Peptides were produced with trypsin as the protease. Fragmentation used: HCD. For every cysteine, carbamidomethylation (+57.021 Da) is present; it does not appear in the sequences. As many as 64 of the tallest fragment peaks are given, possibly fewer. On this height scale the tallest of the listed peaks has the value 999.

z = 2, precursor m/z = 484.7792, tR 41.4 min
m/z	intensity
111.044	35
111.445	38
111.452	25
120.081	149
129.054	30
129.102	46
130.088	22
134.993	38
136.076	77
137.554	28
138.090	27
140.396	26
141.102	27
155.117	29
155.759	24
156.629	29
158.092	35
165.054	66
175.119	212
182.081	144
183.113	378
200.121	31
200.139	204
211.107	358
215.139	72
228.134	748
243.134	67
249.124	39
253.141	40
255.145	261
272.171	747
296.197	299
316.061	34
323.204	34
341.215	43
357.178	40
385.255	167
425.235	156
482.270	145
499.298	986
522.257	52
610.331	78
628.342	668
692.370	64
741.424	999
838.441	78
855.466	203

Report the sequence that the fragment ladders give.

The 2+ precursor ion, m/z 484.7792, has neutral mass 967.544 Da.

Reading the y ions from the C-terminus, with water plus a proton (19.018) as the start:
y1 175.119: +156.101 = R
y2 272.171: +97.052 = P
y3 385.255: +113.084 = L/I
y4 499.298: +114.043 = N
y5 628.342: +129.044 = E
y6 741.424: +113.082 = L/I
y7 855.466: +114.042 = N
Subtract the last y ion from the whole peptide (MH+): 113.09 = L/I

b ladder, read from the N-terminal end, beginning with a proton (1.007):
b2 228.134: +227.127 = a gap, perhaps A + R, or L/I + N, or Q + V
b3 341.215: +113.081 = L/I

The spectrum matches LNLENIPR, whose calculated mass is 967.545 Da. The mass differences alone cannot distinguish L from I.

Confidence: 99%
Matched peaks: y1-NH3 (158.092); y1 (175.119); a2 (200.139); b2-NH3 (211.107); internal LE-CO (215.139); b2 (228.134); internal LE (243.134); y2-NH3 (255.145); y2 (272.171); b3-H2O (323.204); b3 (341.215); internal NLE (357.178); y3 (385.255); y4-NH3 (482.270); y4 (499.298); y5-H2O (610.331); y5 (628.342); y6 (741.424); y7-NH3 (838.441); y7 (855.466)